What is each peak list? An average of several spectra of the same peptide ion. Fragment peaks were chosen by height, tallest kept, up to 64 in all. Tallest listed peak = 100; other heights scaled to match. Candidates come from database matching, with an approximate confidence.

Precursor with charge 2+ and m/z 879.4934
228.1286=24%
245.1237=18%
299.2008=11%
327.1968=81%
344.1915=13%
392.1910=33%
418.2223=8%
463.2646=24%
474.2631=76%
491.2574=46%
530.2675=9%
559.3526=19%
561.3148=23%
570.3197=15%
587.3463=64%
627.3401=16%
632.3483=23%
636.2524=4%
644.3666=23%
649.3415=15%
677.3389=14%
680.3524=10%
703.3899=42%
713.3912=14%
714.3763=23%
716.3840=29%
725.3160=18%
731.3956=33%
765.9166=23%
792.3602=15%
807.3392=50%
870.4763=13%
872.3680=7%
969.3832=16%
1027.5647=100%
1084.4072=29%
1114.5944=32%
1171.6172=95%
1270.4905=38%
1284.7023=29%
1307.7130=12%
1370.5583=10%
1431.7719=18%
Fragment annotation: 561.3148 (y5) | 632.3483 (y6) | 703.3899 (y7) | 1027.5647 (y10) | 1114.5944 (y11) | 1171.6172 (y12) | 1431.7719 (y14) | 716.3840 (y14^2+) | 765.9166 (y15^2+) | 228.1286 (b2) | 327.1968 (b3) | 474.2631 (b4) | 587.3463 (b5) | 644.3666 (b6) | 731.3956 (b7) | 570.3197 (b5-NH3) | 627.3401 (b6-NH3) | 713.3912 (b7-H2O) | 714.3763 (b7-NH3) | 299.2008 (a3) | 559.3526 (a5) | 870.4763 (prec-H2O^2+)
ID: NLVFLGSPQVAASVLDK
Estimated probability: 99%
Other candidates: none in contention
Theoretical neutral mass: 1756.9723 Da
Order taken from the database: N1-L2, P8-V10, S13-K17

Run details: Species: Zea mays. The spectra were recorded with CID fragmentation.